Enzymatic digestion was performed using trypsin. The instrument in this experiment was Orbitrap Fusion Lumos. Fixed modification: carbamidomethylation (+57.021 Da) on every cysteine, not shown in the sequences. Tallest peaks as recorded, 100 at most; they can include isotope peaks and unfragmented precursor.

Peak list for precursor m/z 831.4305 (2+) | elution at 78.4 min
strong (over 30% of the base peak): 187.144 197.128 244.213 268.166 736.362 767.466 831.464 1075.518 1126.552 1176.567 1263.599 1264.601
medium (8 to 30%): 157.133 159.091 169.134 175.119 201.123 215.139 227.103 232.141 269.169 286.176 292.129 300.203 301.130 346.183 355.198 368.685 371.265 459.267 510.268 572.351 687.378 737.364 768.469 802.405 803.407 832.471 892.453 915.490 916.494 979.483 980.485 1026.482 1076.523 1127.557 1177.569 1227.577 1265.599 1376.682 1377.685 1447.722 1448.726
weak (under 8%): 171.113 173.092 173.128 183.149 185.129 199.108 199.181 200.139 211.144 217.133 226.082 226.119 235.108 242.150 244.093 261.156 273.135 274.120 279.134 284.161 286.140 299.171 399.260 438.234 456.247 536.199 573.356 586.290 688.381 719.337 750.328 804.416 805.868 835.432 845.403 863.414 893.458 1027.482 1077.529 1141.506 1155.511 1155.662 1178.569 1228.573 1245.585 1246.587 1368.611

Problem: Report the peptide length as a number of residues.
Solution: It contains 15 residues.

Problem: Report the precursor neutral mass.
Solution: By the relation M = (m/z − 1.00728) × 2, M is 1660.846 Da.

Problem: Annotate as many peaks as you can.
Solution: 157.133: internal AI-28, 173.092: internal TA, 173.128: internal IS-28, 175.119: y1, 185.129: internal AI, 187.144: a2, 197.128: b2-18, 201.123: internal IS, 215.139: b2, 232.141: y2, 268.166: b3-18, 269.169: b3-18+i, 274.120: internal CL, 286.176: b3, 346.183: y3, 371.265: a4, 399.260: b4, 456.247: internal DIIN, 459.267: y4, 572.351: y5, 573.356: y5+i, 687.378: y6, 688.381: y6+i, 802.405: y7, 803.407: y7+i, 804.416: y7+2i, 915.490: y8, 916.494: y8+i, 1075.518: y9, 1076.523: y9+i, 1077.529: y9+2i, 1176.567: y10, 1177.569: y10+i, 1178.569: y10+2i, 1245.585: y11-18, 1246.587: y11-18+i, 1263.599: y11, 1264.601: y11+i, 1265.599: y11+2i, 1376.682: y12, 1377.685: y12+i, 1447.722: y13, 1448.726: y13+i

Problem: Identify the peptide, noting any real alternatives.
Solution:
1. LTAISTCLDDIINGR [99%]
Probable co-eluting peptide: TIYQEDLYENVFSGVPEYTAR, 3+, precursor 832.07. Ions: 510.268: y4, 736.362: y6, 750.328: b6, 835.432: y7, 863.414: b7, 892.453: y8, 979.483: y9, 1026.482: b8, 1126.552: y10